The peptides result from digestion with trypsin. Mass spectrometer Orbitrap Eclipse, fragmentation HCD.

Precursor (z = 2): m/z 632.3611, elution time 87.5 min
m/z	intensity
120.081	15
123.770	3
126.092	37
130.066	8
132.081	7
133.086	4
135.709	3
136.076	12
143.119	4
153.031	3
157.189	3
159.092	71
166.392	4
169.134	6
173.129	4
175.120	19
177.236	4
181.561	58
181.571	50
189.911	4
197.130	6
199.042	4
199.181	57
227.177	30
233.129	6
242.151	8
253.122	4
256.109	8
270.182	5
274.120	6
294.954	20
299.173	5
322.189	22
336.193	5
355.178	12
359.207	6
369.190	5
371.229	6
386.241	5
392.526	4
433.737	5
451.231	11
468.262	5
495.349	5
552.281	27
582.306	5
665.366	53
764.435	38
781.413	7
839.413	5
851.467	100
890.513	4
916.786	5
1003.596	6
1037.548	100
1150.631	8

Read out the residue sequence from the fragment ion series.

At charge 2+, a precursor m/z of 632.3611 gives a neutral mass of 1262.708 Da.

y fragments, read from the C-terminus, starting with one water and one proton (19.018):
y1 175.120: +156.102 = R
y2 322.189: +147.069 = F
y3 451.231: +129.042 = E
y4 552.281: +101.050 = T
y5 665.366: +113.085 = L/I
y6 764.435: +99.069 = V
y7 851.467: +87.032 = S
y8 1037.548: +186.081 = W
y9 1150.631: +113.083 = L/I
The gap from the last y ion to the whole peptide (MH+) is 113.08, which corresponds to L/I

This spectrum was matched to ILWSVLTEFR, which has a computed mass of 1262.702 Da. Note that the steps do not separate L from I.

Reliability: 99%
Fragment annotation:
m/z 120.081: imm F
m/z 159.092: imm W
m/z 175.120: y(1)
m/z 199.181: a(2)
m/z 227.177: b(2)
m/z 256.109: internal WS-18
m/z 274.120: internal WS
m/z 322.189: y(2)
m/z 451.231: y(3)
m/z 552.281: y(4)
m/z 665.366: y(5)
m/z 764.435: y(6)
m/z 851.467: y(7)
m/z 1037.548: y(8)
m/z 1150.631: y(9)